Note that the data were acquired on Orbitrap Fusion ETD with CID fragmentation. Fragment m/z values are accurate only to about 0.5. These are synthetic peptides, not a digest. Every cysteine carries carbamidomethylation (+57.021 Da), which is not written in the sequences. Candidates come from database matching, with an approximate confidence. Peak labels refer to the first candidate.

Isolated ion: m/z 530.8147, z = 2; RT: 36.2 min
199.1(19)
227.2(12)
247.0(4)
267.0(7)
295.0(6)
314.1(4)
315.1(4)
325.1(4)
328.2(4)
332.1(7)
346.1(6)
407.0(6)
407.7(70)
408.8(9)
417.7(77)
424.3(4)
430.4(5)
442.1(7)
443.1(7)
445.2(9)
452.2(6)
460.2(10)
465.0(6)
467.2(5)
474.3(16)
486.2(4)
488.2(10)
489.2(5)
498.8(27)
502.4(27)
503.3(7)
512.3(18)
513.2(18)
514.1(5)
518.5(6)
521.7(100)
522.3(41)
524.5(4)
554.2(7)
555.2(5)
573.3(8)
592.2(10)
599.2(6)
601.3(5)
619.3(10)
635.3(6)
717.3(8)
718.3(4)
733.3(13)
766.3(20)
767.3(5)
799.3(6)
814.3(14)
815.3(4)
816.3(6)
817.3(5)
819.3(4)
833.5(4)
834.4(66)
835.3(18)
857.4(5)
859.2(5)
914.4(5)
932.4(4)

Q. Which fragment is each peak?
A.
332.1: y3 +QGK
460.2: y4 +K
573.3: y5 +L
733.3: y6 +C
834.4: y7 +T
417.7: y7++
474.3: y8++ +I
227.2: b2 +LI
328.2: b3 +T
488.2: b4 +C
601.3: b5 +L
857.4: b7 +KQ
914.4: b8 +G
314.1: y3-H2O
315.1: y3-NH3
816.3: y7-H2O
199.1: a2
521.7: precursor-H2O++
835.3: y7 isotope

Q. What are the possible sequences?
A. LITCLKQGK
Assignment confidence: high

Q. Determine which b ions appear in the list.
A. b2, b3, b4, b5, b7 and b8.

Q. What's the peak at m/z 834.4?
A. That peak, m/z 834.4, is y7: the last 7 residues (TCLKQGK), charge 1+.

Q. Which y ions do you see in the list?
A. y3, y4, y5, y6, y7 and y8.